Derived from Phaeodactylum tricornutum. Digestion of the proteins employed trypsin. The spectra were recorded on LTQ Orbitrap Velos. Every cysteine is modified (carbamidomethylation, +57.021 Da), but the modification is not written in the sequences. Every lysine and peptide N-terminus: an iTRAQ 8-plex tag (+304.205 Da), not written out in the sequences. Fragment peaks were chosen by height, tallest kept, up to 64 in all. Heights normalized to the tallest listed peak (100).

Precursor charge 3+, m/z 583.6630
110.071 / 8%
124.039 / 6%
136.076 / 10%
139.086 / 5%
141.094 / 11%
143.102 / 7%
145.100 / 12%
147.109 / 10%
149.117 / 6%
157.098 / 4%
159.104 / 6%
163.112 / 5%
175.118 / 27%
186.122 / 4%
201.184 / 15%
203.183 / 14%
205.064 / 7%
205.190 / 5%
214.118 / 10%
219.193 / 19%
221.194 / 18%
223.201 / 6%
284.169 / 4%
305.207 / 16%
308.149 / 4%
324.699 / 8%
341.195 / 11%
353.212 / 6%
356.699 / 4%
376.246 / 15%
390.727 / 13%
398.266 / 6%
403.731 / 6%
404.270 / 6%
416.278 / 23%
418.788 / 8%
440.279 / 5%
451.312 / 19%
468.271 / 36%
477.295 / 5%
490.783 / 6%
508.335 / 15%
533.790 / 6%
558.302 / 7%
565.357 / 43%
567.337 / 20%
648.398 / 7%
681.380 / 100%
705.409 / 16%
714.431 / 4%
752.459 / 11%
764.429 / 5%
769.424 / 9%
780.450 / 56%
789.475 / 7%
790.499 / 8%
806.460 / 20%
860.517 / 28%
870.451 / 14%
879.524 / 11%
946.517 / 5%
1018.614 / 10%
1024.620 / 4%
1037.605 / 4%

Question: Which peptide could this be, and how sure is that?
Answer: YVNVVTGM(+15.99)GGK 0.99

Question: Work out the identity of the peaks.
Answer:
681.380	b3
780.450	b4
565.357	y3
468.271	b1
567.337	b2
806.460	y6-CH4SO
451.312	y1
705.409	y5-CH4SO
508.335	y2
870.451	y6
879.524	b5
752.459	a4
214.118	internal VN
136.076	Y immonium
769.424	y5
324.699	y4-CH4SO^2+
205.064	internal GM(+15.99)
440.279	a1
1037.605	b7
356.699	y4^2+
186.122	internal VN-CO

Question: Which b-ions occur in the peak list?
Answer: b1, b2, b3, b4, b5 and b7.

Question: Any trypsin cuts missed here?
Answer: None.

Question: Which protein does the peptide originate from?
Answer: 40S ribosomal protein S30 (PTTT1_LOCUS46847, A0A8J9SGA7), residues 45 to 55.